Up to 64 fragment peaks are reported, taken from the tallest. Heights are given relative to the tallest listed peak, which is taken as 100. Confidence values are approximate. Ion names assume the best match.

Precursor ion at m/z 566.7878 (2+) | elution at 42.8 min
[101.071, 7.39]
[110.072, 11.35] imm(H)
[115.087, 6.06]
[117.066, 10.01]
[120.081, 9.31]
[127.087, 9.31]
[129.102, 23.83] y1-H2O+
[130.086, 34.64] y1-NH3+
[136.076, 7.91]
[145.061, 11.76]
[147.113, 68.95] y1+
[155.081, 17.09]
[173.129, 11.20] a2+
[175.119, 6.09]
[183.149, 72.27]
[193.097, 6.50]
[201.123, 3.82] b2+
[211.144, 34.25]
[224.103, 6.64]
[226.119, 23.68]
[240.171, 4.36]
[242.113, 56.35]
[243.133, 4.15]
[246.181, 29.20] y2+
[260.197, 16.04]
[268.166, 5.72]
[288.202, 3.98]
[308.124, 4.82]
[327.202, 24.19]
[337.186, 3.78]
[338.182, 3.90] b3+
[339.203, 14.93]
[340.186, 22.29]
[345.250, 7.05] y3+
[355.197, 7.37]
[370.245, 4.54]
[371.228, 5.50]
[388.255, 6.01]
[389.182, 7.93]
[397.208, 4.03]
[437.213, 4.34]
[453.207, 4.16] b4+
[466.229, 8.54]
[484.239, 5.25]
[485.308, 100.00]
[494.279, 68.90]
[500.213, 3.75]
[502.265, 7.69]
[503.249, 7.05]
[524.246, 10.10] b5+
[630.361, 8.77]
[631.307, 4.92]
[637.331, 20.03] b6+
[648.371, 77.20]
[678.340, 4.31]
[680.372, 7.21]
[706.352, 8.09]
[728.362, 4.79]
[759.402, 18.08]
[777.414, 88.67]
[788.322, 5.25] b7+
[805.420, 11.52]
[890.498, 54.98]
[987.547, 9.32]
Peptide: SLHDALC[Trioxidation]VVK [good]
PTMs: trioxidation on C7
Molecular formula: C47H81N13O17S
Precursor error: +1.4 ppm

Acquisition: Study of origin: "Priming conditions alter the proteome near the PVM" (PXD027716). Sample origin: Mus musculus. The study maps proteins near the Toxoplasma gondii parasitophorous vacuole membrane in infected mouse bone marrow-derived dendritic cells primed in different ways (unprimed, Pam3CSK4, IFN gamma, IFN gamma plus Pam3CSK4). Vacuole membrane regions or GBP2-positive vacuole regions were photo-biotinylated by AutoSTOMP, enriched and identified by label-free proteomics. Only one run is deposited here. Conditions of this sample: strain: T. gondii ME49 expressing GFP and luciferase; material: bone marrow-derived dendritic cells; treatment: Toxoplasma gondii infection; time: 2 h post-infection. Digested with trypsin. Recorded with HCD fragmentation (instrument: Q Exactive HF).